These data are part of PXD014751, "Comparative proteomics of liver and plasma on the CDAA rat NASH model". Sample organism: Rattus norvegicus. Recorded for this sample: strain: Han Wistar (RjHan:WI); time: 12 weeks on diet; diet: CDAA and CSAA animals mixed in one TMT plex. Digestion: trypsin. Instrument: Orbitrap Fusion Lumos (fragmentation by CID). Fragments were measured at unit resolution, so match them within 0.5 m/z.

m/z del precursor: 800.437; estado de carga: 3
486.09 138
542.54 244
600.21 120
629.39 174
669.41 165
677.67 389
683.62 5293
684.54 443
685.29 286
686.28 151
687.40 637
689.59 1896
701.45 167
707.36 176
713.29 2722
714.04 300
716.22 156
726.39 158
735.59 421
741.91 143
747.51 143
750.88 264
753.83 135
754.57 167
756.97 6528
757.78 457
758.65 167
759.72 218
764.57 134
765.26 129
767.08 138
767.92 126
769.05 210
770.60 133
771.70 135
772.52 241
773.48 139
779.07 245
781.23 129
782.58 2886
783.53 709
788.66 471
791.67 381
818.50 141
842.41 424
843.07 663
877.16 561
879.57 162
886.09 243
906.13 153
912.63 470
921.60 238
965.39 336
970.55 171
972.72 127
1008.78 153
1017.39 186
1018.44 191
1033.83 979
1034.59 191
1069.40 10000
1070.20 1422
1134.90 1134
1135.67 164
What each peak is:
ion	m/z
b(4)	687.40
b(12)++	735.59
b(5)-H2O	782.58
b(14)++	842.41
b(15)-H2O++	877.16
b(15)++	886.09
b(18)++	1033.83
b(19)++	1069.40
b(20)++	1134.90
Leading candidate: (tmt)-EISQLGIIGDITLTSASHAMI
Match confidence: 90%
Also possible: none
Mods: a TMT 6/10/11-plex tag on the N-terminus
Bonds covered: 7 of 20
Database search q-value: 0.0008
Measured neutral mass: 2398.289 Da
Stretches of unproven order: E1-Q4, L5-T12, L13-T14, A16-H18